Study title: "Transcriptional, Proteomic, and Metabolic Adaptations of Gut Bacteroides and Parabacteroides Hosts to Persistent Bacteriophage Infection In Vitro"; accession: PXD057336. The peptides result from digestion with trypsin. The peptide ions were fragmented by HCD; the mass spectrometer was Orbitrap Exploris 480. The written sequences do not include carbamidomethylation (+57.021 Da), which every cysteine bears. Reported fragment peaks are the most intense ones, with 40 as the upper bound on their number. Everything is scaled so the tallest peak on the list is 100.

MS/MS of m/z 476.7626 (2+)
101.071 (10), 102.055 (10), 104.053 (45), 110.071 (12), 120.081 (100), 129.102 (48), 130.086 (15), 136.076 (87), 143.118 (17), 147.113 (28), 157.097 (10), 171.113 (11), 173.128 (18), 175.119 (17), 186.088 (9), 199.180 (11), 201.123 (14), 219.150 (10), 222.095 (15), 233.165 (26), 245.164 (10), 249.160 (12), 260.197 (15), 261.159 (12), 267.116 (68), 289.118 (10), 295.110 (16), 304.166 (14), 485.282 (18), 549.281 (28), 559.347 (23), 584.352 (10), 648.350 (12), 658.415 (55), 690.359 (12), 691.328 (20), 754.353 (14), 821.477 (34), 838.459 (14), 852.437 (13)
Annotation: y1+ = 147.113; y2+ = 260.197; y5+ = 559.347; y6+ = 658.415; y7+ = 821.477; b2+ = 295.110; y1-H2O+ = 129.102; y1-NH3+ = 130.086; a2+ = 267.116; internal-VG = 157.097; immonium E = 102.055; immonium M = 104.053; immonium Y = 136.076
Likeliest peptide: MYVGEILK, 0.99
Molecular formula: C44H73N9O12S | Calculated mass: 951.5099 Da | Mass error: +0.7 ppm | Explained intensity: 49% | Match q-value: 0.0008